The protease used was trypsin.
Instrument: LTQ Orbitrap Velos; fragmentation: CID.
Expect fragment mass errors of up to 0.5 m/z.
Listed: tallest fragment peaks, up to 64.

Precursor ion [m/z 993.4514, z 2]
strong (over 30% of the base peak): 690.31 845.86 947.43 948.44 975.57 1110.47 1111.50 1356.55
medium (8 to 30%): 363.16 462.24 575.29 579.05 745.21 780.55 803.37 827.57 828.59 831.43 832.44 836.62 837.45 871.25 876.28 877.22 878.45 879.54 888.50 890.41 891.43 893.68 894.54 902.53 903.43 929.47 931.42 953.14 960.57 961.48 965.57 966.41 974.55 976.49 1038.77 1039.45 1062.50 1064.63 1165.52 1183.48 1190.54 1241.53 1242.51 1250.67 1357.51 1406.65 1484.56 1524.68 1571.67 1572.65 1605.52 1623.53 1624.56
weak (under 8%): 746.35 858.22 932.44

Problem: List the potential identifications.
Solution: AEDVSQDMYGSIDLVTDK, probability 99%

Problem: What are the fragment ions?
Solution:
y9	947.43
y10	1110.47
y12	1356.55
y9 iso1	948.44
y10 iso1	1111.50
y6	690.31
y11	1241.53
y14	1571.67
y12 iso1	1357.51
y8	890.41
y14 iso1	1572.65
y4	462.24
y7	803.37
b9	1039.45
b15	1623.53
y3	363.16
y9-H2O	929.47
y11 iso1	1242.51
y5	575.29
b7	745.21
b15 iso1	1624.56
y13	1484.56
y8 iso1	891.43
b8	876.28
b11	1183.48
b14	1524.68
b8-H2O	858.22

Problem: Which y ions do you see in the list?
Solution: y3, y4, y5, y6, y7, y8, y9, y10, y11, y12, y13 and y14.

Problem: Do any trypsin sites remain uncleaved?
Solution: None.